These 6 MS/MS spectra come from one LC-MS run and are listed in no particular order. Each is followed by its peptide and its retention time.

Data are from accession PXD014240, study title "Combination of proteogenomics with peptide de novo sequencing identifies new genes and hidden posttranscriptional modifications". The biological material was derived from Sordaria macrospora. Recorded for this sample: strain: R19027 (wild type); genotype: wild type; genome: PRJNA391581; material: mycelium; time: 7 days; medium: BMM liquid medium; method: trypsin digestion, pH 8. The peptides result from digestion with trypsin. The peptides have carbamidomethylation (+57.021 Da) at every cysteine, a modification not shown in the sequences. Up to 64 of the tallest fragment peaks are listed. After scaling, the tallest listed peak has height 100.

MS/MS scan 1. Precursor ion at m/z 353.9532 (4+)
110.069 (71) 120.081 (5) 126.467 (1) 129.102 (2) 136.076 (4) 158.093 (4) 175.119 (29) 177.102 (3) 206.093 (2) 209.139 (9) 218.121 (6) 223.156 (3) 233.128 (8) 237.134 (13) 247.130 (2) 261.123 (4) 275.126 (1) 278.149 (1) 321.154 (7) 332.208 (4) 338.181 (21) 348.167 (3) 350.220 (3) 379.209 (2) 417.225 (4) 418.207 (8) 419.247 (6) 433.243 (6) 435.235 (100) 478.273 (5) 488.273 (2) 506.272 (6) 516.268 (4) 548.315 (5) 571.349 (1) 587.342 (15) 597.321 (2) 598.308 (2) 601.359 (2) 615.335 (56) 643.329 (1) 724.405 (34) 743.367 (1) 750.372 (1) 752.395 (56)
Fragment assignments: 175.119 -> y1 +R, 338.181 -> y2 +Y, 435.235 -> y3 +P, 218.121 -> y3(2+), 548.315 -> y4 +L, 237.134 -> b2 +HV, 350.220 -> b3 +L, 478.273 -> b4 +Q, 615.335 -> b5 +H, 752.395 -> b6 +H, 433.243 -> b7(2+) +I, 158.093 -> y1-NH3, 321.154 -> y2-NH3, 417.225 -> y3-H2O, 418.207 -> y3-NH3, 332.208 -> b3-H2O, 597.321 -> b5-H2O, 598.308 -> b5-NH3, 209.139 -> a2, 587.342 -> a5, 233.128 -> internal PY-CO, 247.130 -> internal HH-CO, 261.123 -> internal PY, 275.126 -> internal HH, 379.209 -> internal LQH, 516.268 -> internal LQHH, 136.076 -> Y immonium
Assignment: HVLQHHILPYR (confidence 0.99)
RT: 19.9 min

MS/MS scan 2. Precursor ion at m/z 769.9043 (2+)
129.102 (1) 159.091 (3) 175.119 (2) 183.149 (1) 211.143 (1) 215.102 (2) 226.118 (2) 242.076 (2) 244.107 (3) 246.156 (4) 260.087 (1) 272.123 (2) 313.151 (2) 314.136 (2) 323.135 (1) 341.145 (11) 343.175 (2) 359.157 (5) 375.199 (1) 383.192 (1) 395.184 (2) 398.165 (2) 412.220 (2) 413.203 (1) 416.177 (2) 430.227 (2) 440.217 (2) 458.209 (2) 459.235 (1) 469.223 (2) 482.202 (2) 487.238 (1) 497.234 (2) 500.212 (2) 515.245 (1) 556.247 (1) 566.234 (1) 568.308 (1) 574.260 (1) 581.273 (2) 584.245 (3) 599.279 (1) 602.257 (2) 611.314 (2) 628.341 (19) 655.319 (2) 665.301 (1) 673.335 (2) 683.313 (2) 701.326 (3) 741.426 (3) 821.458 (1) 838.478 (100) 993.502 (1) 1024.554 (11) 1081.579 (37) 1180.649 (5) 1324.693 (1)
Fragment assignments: 175.119 -> y1 +R, 246.156 -> y2 +A, 375.199 -> y3 +E, 628.341 -> y6 +PGV, 741.426 -> y7 +L, 838.478 -> y8 +P, 1024.554 -> y9 +W, 1081.579 -> y10 +G, 1180.649 -> y11 +V, 1324.693 -> y13 +GS, 215.102 -> b2 +VD, 272.123 -> b3 +G, 359.157 -> b4 +S, 515.245 -> b6 +VG, 701.326 -> b7 +W, 611.314 -> y6-NH3, 821.458 -> y8-NH3, 341.145 -> b4-H2O, 440.217 -> b5-H2O, 497.234 -> b6-H2O, 683.313 -> b7-H2O, 673.335 -> a7, 183.149 -> internal PL-CO, 211.143 -> internal PL, 242.076 -> internal DGS-H2O, 244.107 -> internal GW, 260.087 -> internal DGS, 343.175 -> internal VGW, 383.192 -> internal PGVE, 159.091 -> W immonium
Assignment: VDGSVGWPLPGVEAR (confidence 0.99)
RT: 67.9 min

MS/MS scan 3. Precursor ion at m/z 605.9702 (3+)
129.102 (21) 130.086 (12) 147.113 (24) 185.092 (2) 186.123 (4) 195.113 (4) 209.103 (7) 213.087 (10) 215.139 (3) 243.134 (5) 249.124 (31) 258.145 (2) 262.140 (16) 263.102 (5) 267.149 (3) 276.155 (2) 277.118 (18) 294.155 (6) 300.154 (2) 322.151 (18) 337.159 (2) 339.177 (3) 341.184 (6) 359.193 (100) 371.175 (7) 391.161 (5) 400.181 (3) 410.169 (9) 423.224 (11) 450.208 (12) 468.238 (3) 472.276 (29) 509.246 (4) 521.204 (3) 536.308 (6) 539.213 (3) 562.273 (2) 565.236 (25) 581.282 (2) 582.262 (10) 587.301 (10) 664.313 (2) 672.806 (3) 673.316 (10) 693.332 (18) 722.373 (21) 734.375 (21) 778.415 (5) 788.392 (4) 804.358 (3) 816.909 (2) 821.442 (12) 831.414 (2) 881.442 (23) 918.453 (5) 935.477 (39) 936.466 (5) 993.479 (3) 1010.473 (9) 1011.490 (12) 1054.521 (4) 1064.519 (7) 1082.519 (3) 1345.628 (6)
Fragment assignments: 147.113 -> y1 +K, 262.140 -> y2 +D, 359.193 -> y3 +P, 472.276 -> y4 +I, 587.301 -> y5 +D, 294.155 -> y5(2+), 734.375 -> y6 +F, 881.442 -> y7 +F, 1010.473 -> y8 +E, 185.092 -> b2 +(+42.01)-AA, 322.151 -> b3 +H, 450.208 -> b4 +Q, 565.236 -> b5 +D, 693.332 -> b6 +K, 468.238 -> b8(2+) +IE, 1082.519 -> b9 +F, 672.806 -> b11(2+) +FD, 129.102 -> y1-H2O, 130.086 -> y1-NH3, 341.184 -> y3-H2O, 788.392 -> b7-H2O, 1064.519 -> b9-H2O, 209.103 -> internal AH, 213.087 -> internal PD, 215.139 -> internal IE-CO, 243.134 -> internal IE, 263.102 -> internal FD, 337.159 -> internal AHQ, 410.169 -> internal FFD, 509.246 -> internal HQDK, 539.213 -> internal EFFD
Assignment: (+42.01)-AAHQDKIEFFDIPDK (confidence 0.99)
Another precursor seems to contribute: FENVDALFEK/2 at m/z 606.30, with 276.155 -> y2, 277.118 -> b2, 391.161 -> b3, 423.224 -> y3, 536.308 -> y4, 722.373 -> y6, 821.442 -> y7, 935.477 -> y8
RT: 57.8 min

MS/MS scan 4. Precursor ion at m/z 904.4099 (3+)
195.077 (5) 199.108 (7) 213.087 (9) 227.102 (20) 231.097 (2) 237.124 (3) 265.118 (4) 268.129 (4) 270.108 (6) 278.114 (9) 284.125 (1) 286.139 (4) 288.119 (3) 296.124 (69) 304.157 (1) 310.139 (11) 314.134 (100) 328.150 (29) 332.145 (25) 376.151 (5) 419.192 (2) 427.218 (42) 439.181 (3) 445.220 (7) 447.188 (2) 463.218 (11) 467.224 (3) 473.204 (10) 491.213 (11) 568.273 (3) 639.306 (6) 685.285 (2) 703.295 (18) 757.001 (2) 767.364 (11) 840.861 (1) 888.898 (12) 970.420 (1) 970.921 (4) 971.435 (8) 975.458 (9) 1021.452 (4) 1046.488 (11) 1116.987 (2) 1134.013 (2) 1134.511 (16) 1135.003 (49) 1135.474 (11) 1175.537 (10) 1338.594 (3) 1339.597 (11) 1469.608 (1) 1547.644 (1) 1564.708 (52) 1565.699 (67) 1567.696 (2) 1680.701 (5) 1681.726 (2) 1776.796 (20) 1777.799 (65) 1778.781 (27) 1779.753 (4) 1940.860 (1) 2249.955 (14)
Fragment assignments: 304.157 -> y2 +ER, 467.224 -> y3 +Y, 568.273 -> y4 +T, 639.306 -> y5 +A, 767.364 -> y6 +Q, 975.458 -> y8 +AH, 1046.488 -> y9 +A, 1175.537 -> y10 +E, 1338.594 -> y11 +Y, 1564.708 -> y13 +PE, 1776.796 -> y15 +PD, 888.898 -> y15(2+), 970.420 -> y16(2+) +Y, 1134.013 -> y19(2+) +PET, 231.097 -> b2 +(+42.01)-ST, 332.145 -> b3 +T, 2249.955 -> y19-NH3, 213.087 -> b2-H2O, 314.134 -> b3-H2O, 427.218 -> b4-H2O, 310.139 -> internal PDP, 328.150 -> internal PET, 376.151 -> internal YPD, 439.181 -> internal PDPE, 473.204 -> internal YPDP, 491.213 -> internal PETY, 703.295 -> internal PETYPD, 1565.699 -> y13 iso1
Assignment: (+42.01)-STTIPETYPDPEYEAAHQATYER (confidence 0.99)
RT: 58.8 min

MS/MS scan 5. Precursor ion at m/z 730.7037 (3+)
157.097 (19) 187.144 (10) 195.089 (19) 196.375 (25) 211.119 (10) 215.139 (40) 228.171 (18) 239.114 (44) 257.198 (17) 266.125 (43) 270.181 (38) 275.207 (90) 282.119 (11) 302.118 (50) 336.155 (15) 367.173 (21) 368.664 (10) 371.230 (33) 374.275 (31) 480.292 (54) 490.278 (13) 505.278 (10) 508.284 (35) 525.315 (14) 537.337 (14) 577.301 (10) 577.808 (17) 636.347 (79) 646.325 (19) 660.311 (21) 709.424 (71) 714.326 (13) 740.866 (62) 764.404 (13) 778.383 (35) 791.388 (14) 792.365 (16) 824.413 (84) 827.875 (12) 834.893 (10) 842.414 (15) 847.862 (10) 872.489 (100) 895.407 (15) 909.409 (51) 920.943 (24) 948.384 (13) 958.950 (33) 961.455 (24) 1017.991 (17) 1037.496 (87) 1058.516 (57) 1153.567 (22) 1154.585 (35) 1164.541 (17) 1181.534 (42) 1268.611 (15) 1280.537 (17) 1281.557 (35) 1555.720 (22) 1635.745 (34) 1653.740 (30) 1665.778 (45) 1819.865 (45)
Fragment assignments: 275.207 -> y2 +KK, 374.275 -> y3 +V, 537.337 -> y4 +Y, 709.424 -> y6 +TA, 872.489 -> y7 +Y, 505.278 -> y8(2+) +H, 577.301 -> y10(2+) +SG, 1268.611 -> y11 +D, 1819.865 -> y17, 157.097 -> b2 +GV, 270.181 -> b3 +I, 371.230 -> b4 +T, 508.284 -> b5 +H, 636.347 -> b6 +Q, 764.404 -> b8 +GA, 1037.496 -> b11 +SAD, 1181.534 -> b13 +SG, 1653.740 -> b17, 257.198 -> y2-H2O, 740.866 -> y14-NH3(2+), 1665.778 -> y16-NH3, 1058.516 -> y20-NH3(2+), 490.278 -> b5-H2O, 1164.541 -> b13-NH3, 1635.745 -> b17-H2O, 480.292 -> a5, 187.144 -> internal IT-CO, 195.089 -> internal GH, 211.119 -> internal TH-CO, 215.139 -> internal IT, 228.171 -> internal VK, 239.114 -> internal TH, 266.125 -> internal HQ, 282.119 -> internal SGH, 336.155 -> internal YTA, 367.173 -> internal THQ
Assignment: GVITHQGASADSGHYTAYVKK (confidence 0.99)
RT: 15.2 min

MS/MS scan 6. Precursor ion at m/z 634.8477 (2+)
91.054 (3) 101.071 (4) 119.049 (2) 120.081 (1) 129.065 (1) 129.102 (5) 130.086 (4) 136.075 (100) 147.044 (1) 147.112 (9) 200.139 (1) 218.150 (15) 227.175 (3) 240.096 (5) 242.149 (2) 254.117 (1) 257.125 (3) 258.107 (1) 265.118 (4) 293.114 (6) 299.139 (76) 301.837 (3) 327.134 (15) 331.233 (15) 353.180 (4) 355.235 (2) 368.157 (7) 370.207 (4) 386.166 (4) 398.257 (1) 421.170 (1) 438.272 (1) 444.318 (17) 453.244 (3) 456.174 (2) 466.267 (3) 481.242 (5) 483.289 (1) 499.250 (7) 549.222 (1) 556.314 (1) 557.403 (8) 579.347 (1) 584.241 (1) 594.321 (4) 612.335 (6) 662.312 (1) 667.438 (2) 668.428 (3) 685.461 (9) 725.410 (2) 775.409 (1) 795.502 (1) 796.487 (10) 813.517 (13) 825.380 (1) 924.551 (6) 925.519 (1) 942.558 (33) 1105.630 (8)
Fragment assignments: 147.112 -> y1 +K, 218.150 -> y2 +A, 331.233 -> y3 +L, 444.318 -> y4 +I, 557.403 -> y5 +I, 685.461 -> y6 +Q, 813.517 -> y7 +Q, 942.558 -> y8 +E, 1105.630 -> y9 +Y, 327.134 -> b2 +YY, 456.174 -> b3 +E, 584.241 -> b4 +Q, 825.380 -> b6 +QI, 129.102 -> y1-H2O, 130.086 -> y1-NH3, 200.139 -> y2-H2O, 668.428 -> y6-NH3, 796.487 -> y7-NH3, 924.551 -> y8-H2O, 299.139 -> a2, 227.175 -> internal II, 240.096 -> internal EQ-H2O, 242.149 -> internal QI, 257.125 -> internal QQ, 258.107 -> internal EQ, 265.118 -> internal YE-CO, 293.114 -> internal YE, 355.235 -> internal QII, 368.157 -> internal EQQ-H2O, 370.207 -> internal QQI, 386.166 -> internal EQQ, 421.170 -> internal YEQ, 483.289 -> internal QQII, 499.250 -> internal EQQI, 101.071 -> Q immonium, 136.075 -> Y immonium
Assignment: YYEQQIILAK (confidence 0.99)
RT: 43.7 min